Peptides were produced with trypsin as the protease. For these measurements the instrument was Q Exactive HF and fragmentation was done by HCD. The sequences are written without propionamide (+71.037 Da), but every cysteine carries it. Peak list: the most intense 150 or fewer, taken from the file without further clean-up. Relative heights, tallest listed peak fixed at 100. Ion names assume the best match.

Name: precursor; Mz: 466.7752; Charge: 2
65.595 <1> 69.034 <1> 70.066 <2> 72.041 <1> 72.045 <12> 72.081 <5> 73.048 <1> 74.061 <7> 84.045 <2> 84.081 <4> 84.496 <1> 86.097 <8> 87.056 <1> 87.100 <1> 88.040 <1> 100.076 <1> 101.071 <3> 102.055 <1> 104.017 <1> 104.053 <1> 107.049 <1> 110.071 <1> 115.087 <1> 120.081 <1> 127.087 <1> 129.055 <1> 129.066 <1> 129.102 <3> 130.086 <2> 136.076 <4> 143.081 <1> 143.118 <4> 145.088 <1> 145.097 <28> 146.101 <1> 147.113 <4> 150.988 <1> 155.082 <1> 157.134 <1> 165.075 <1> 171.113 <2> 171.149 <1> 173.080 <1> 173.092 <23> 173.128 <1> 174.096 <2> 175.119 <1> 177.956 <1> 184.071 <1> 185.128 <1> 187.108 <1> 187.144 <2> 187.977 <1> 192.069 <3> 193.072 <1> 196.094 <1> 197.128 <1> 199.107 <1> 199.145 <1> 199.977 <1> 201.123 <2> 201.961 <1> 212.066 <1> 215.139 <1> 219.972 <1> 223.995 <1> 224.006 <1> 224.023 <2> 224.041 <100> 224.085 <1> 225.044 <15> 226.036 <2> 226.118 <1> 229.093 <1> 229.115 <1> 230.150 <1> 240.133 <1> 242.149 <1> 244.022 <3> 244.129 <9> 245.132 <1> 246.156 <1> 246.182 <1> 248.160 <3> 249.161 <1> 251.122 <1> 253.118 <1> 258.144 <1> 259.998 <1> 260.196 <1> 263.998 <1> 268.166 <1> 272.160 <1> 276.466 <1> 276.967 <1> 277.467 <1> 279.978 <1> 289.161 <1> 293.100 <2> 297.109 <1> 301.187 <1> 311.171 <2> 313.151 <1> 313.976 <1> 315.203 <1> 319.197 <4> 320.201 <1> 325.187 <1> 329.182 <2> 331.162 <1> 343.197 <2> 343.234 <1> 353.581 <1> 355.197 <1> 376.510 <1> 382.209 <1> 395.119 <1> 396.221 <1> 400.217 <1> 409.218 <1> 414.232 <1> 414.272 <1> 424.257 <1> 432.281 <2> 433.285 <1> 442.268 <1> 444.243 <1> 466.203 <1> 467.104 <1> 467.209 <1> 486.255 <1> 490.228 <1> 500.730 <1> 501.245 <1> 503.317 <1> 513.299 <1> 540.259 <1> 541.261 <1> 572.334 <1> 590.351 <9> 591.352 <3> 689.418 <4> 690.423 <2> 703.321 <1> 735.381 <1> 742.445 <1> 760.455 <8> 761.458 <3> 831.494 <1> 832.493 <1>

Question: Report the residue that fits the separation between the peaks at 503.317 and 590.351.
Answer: The gap comes to 87.034. The residue that fits is serine (S), residue mass 87.032.

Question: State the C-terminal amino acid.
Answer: Lysine, written K.

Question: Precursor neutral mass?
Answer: First m/z − 1.00728, then × 2: 931.536 Da.

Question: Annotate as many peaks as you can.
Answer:
147.113  y1
248.160  y2
319.197  y3
432.281  y4
503.317  y5
590.351  y6
689.418  y7
760.455  y8
831.494  y9
173.092  b2
244.129  b3
343.197  b4
129.102  y1-H2O
130.086  y1-NH3
230.150  y2-H2O
301.187  y3-H2O
414.272  y4-H2O
572.334  y6-H2O
742.445  y8-H2O
155.082  b2-H2O
226.118  b3-H2O
325.187  b4-H2O
74.061  a1
145.097  a2
315.203  a4
115.087  internal AA-CO
143.081  internal AA
143.118  internal AV-CO
157.134  internal AI-CO
171.113  internal AV
185.128  internal AI
187.108  internal VS
240.133  internal AVS-H2O
242.149  internal AAV
258.144  internal AVS
272.160  internal SAI
329.182  internal AAVS
72.081  imm(V)
84.081  imm(K-NH3)
86.097  imm(L/I)
87.100  imm(L/I) 13C
146.101  a2 13C
174.096  b2 13C
245.132  b3 13C
249.161  y2 13C
320.201  y3 13C
433.285  y4 13C
591.352  y6 13C
690.423  y7 13C
761.458  y8 13C
832.493  y9 13C

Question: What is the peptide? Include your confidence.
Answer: TAAVSAIATK
Estimated probability: 99%

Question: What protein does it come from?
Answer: Ketimine reductase mu-crystallin (CRYM, Q14894), residues 120 to 129.

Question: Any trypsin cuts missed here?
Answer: No missed sites.

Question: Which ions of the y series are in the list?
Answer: y1, y2, y3, y4, y5, y6, y7, y8 and y9.